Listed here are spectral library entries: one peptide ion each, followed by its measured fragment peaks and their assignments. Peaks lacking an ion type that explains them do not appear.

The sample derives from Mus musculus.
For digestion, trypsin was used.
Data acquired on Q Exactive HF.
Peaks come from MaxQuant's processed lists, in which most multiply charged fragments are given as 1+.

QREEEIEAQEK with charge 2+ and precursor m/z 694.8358
(147.113,21) "y1"
(258.145,25) "y2-H2O"
(276.156,31) "y2"
(475.251,35) "y4"
(672.295,27) "b5"
(785.378,29) "b6"
(914.424,57) "b7"
(985.456,36) "b8"
(1113.522,31) "b9"
(1242.560,48) "b10"
(1388.666,999) "p"
Confidence: 0.99

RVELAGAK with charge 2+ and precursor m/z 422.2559
(147.113,156) "y1"
(218.150,36) "y2"
(275.172,31) "y3"
(385.221,35) "b3"
(498.305,57) "b4"
(541.346,35) "a5"
(569.342,49) "b5"
(626.363,232) "b6"
(669.405,183) "a7"
(697.400,150) "b7"
(843.506,999) "p"
Confidence: 0.99

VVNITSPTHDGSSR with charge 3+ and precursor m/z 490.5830
(171.149,667) "a2"
(175.119,229) "y1"
(199.144,174) "b2"
(200.139,506) "internal NI-CO"
(214.119,62) "internal VN"
(228.134,221) "internal NI"
(313.187,131) "b3"
(329.648,161) "y6(2+)"
(406.204,207) "y4"
(579.275,259) "y11(2+)"
(856.391,999) "y8"
(943.422,466) "y9"
(1044.471,671) "y10"
(1271.597,280) "y12"
Confidence: 0.99